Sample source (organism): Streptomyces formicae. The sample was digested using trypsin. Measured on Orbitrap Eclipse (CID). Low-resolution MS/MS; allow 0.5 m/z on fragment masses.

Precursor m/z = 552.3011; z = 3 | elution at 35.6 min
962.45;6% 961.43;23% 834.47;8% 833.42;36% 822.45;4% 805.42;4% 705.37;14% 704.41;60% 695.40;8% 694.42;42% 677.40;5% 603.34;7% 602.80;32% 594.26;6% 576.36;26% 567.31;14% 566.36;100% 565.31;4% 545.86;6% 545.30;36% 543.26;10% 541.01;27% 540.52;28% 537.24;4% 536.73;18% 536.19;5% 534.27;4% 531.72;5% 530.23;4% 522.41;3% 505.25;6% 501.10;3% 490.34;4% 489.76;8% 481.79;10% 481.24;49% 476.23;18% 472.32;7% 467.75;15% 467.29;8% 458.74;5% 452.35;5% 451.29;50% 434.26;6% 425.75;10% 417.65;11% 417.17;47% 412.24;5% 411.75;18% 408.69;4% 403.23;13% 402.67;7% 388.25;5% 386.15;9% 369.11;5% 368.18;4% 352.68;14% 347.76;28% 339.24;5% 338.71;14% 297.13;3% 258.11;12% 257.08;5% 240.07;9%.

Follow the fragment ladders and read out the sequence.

At charge 3+, a precursor m/z of 552.3011 gives a neutral mass of 1653.881 Da.

y ladder (C-terminus first), start = water + proton (19.018):
y1 451.29: +432.27 = K(+304.21)
y2 566.36: +115.07 = D
y3 694.42: +128.06 = Q
y4 822.45: +128.03 = Q
Remainder from the last y ion to MH+: 832.44 = a gap, not read here

b-ion series, N-terminus onward, starting at 1.007 (a proton):
b2 505.25: +504.24 = a gap that fits A + E, or L/I + S, or T + V, after taking off the terminal +304.21 (order open)
b3 576.36: +71.11 = A
b4 704.41: +128.05 = Q
b5 833.42: +129.01 = E
b6 961.43: +128.01 = Q
Taking water and the last b ion from MH+ leaves 675.45 = a gap, not read here

Putting the steps together: <504.24>AQEQQDK(+304.21). This is not a full sequence.

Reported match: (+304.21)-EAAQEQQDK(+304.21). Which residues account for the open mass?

504.24 Da is (+304.21)-EA, whose residues add up to 504.287.
The whole peptide comes to 1653.882 Da, against 1653.881 measured.

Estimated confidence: very strong, 99%
Ions assigned: 347.76 y(3)^2; 352.68 b(4)^2; 403.23 y(4)-NH3^2 or y(4)-H2O^2; 411.75 y(4)^2; 417.17 b(5)^2; 451.29 y(1); 452.35 y(1) M+1; 476.23 y(5)^2; 481.24 b(6)^2; 505.25 b(2); 540.52 y(6)^2; 545.30 b(7)^2; 566.36 y(2); 567.31 y(2) M+1; 576.36 b(3); 602.80 b(8)^2; 677.40 y(3)-NH3; 694.42 y(3); 695.40 y(3) M+1; 704.41 b(4); 705.37 b(4) M+1; 822.45 y(4); 833.42 b(5); 834.47 b(5) M+1; 961.43 b(6); 962.45 b(6) M+1